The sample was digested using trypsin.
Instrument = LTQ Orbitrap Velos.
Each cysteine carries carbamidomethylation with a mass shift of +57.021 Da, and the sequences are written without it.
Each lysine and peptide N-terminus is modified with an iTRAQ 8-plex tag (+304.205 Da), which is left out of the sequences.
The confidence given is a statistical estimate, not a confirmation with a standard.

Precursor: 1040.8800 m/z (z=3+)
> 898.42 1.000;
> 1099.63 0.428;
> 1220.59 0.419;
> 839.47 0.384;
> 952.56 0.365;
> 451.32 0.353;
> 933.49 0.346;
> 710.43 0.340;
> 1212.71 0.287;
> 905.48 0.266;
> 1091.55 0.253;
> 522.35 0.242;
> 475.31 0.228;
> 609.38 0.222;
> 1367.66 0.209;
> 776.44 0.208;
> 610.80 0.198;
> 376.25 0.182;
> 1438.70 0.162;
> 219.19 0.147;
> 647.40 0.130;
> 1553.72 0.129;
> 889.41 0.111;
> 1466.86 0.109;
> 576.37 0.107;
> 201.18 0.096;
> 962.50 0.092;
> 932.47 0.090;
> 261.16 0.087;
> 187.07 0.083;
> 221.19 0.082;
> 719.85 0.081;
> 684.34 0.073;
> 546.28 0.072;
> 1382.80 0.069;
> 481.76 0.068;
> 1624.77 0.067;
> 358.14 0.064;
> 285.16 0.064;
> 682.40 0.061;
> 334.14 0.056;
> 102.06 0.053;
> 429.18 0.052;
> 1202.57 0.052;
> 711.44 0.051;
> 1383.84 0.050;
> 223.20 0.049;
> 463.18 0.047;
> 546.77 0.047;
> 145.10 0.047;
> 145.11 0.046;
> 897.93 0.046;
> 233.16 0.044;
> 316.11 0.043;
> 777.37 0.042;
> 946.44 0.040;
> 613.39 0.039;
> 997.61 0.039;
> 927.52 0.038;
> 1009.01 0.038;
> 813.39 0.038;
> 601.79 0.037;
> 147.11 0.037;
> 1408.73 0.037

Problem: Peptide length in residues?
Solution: Residue count: 24.

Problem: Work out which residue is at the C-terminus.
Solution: Lysine, K.

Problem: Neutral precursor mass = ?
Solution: Using (m/z − 1.00728) × 3, the mass is 3119.618 Da.

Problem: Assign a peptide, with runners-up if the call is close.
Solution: AVTAEEGQ[+0.9840]EFADANGLLFLETSAK (99%)

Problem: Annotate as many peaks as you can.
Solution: imm. E (102.06); EG internal (187.07); LF-CO internal (233.16); LF internal (261.16); NGL internal (285.16); EEG internal (316.11); FAD internal (334.14); DANG internal (358.14); b(1) (376.25); y(1) (451.32); GQ[+0.9840]EF internal (463.18); b(2) (475.31); y(2) (522.35); b(3) (576.37); y(3) (609.38); b(4) (647.40); y(4) (710.43); b(5) (776.44); y(5) (839.47); b(6) (905.48); y(6) (952.56); b(7) (962.50); b(8) (1091.55); y(7) (1099.63); b(9)-H2O (1202.57); y(8) (1212.71); b(9) (1220.59); b(10) (1367.66); y(10) (1382.80); b(11) (1438.70); b(12) (1553.72); b(13) (1624.77)